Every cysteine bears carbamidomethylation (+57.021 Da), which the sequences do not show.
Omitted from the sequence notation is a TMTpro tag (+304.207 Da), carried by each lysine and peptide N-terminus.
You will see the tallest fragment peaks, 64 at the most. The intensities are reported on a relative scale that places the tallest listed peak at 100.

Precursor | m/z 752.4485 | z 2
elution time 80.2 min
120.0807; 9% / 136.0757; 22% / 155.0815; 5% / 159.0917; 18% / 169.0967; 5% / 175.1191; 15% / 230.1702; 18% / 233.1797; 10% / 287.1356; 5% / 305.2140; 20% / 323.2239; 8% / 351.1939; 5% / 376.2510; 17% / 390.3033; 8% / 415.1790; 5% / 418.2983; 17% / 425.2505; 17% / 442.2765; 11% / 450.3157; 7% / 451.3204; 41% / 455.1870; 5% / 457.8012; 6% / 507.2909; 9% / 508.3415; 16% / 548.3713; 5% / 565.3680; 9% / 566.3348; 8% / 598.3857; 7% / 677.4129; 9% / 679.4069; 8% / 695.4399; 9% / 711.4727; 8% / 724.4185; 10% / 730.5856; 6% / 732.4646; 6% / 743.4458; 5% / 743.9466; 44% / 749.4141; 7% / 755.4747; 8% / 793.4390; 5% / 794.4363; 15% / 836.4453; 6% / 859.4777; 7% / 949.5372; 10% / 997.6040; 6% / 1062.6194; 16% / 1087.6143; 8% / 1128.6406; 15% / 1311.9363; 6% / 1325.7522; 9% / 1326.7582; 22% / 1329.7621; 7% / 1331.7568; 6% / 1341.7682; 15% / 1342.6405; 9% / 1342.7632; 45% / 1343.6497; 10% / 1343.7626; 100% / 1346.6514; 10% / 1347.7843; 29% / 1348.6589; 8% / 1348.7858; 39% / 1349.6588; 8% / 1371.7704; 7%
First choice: AMLESLLPGIR (confident, 99%)
Modified residues: only the fixed ones | Chemical formula: C61[13C]7H119N15[15N]2O18S | Precursor error: +0.6 ppm | Matched intensity: 20% | Source protein: Puromycin-sensitive aminopeptidase (Npepps, Q11011) | Taxon: Mus musculus | Neutral mass: 1502.882 Da | Peptide ends: one end was not made by the enzyme | Order taken from the database: L3-E4, P8-I10
Peaks accounted for:
* 175.1191 = y1
* 305.2140 = intact tag
* 376.2510 = b1
* 425.2505 = y4-NH3
* 442.2765 = y4
* 507.2909 = b2
* 743.4458 = precursor-H2O 2+
* 749.4141 = b4
* 755.4747 = y7
* 836.4453 = b5
* 949.5372 = b6
* 997.6040 = y9
* 1062.6194 = b7
* 1128.6406 = y10
* 1329.7621 = b10

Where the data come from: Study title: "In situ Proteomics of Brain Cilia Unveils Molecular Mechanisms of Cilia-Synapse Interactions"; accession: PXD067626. Sample: Mus musculus. Recorded for this sample: extract: streptavidin-enriched biotinylated proteins; fraction: fraction 11. The proteins had been digested by trypsin. Which fragmentation method? HCD.